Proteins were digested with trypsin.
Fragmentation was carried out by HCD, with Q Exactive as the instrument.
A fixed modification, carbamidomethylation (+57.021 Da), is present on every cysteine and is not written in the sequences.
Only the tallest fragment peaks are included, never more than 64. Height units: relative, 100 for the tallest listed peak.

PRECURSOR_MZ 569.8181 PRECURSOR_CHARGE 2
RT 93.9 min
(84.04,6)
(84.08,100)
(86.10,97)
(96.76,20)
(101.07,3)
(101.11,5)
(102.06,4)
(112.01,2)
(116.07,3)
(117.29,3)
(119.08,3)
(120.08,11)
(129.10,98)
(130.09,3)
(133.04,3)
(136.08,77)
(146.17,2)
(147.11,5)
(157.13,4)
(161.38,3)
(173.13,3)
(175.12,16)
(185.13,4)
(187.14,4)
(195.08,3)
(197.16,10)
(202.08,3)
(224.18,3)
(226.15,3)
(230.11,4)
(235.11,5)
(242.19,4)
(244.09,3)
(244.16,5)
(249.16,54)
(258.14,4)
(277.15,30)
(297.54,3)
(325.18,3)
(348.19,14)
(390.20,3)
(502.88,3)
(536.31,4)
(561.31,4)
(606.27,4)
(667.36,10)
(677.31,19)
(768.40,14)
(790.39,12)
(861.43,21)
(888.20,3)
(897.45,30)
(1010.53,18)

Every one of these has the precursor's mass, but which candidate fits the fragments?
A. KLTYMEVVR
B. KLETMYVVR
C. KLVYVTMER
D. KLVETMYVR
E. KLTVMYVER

Answer: B

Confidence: high
Fragment annotation:
  84.04 imm(E-H2O)
  84.08 imm(K-NH3)
  86.10 imm(L/I)
  101.11 a1
  102.06 imm(E)
  136.08 imm(Y)
  175.12 y1
  224.18 b2-H2O
  242.19 b2
  536.31 y4
  667.36 y5
  768.40 y6
  897.45 y7
  1010.53 y8
Likely co-fragmented peptide: IYALADTNEK, charge 2, m/z 569.29; its peaks: y1 147.11, b2 277.15, b3 348.19, y3 390.20, y5 606.27, y6 677.31, y7 790.39, y8 861.43